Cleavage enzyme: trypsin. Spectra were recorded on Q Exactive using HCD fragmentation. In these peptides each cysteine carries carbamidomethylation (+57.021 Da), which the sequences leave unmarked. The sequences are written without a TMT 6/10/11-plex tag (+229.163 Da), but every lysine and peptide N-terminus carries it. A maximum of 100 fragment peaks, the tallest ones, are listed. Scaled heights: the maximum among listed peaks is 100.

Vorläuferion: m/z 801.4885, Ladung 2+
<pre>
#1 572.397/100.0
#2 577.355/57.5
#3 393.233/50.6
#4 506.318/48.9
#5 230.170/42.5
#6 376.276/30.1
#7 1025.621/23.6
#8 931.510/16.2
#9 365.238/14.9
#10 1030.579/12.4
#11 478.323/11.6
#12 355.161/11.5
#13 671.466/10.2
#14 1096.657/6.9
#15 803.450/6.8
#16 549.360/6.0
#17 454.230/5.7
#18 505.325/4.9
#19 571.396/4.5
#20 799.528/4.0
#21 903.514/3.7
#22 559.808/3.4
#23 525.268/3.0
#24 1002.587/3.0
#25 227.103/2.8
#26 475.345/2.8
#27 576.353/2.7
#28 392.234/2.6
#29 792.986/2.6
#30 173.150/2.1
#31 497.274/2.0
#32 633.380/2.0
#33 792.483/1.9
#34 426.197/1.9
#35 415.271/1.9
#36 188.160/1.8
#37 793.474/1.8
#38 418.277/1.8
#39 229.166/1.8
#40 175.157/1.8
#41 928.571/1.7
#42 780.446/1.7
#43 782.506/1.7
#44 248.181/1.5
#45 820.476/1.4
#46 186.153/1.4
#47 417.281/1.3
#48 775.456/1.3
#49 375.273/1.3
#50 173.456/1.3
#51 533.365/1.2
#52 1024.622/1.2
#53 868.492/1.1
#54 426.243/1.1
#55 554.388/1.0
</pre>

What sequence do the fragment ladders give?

The uncharged mass of the precursor at m/z 801.4885 (2+) is 1600.962 Da.

Reading from the C-terminal end, the y series starts at water plus a proton (19.018):
y1 376.276: +357.258 = K(+229.16)
y2 475.345: +99.069 = V
y3 572.397: +97.052 = P
y4 671.466: +99.069 = V
y5 799.528: +128.062 = Q
y6 928.571: +129.043 = E
y7 1025.621: +97.050 = P
y8 1096.657: +71.036 = A
Gap between the last y ion and the whole peptide (MH+): 505.31 = maybe L/I + Y, after taking off the terminal +229.16; order not shown

Starting from a proton (1.007), the b series reads from the N-terminus:
b1 393.233: +392.226 = Y with the terminal +229.16
b2 506.318: +113.085 = L/I
b3 577.355: +71.037 = A
b5 803.450: +226.095 = maybe E + P; order not shown
b6 931.510: +128.060 = Q
b7 1030.579: +99.069 = V
What remains between the final b ion and the whole peptide (MH+, less water)? 553.38 = unidentified residues

The peptide comes out as YIAPEQVPVK, calculated mass 1600.959 Da. Note that the steps do not separate L from I.

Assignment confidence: 0.99
Matched peaks: 376.276: y1, 475.345: y2, 572.397: y3, 671.466: y4, 799.528: y5, 928.571: y6, 1025.621: y7, 1096.657: y8, 393.233: b1, 506.318: b2, 577.355: b3, 803.450: b5, 931.510: b6, 1030.579: b7, 554.388: y3-H2O, 365.238: a1, 478.323: a2, 549.360: a3, 775.456: a5, 903.514: a6, 1002.587: a7, 792.483: precursor-H2O(2+), 227.103: int PE, 355.161: int PEQ, 426.197: int APEQ, 454.230: int PEQV, 230.170: tag ion, 792.986: precursor-H2O(2+)+i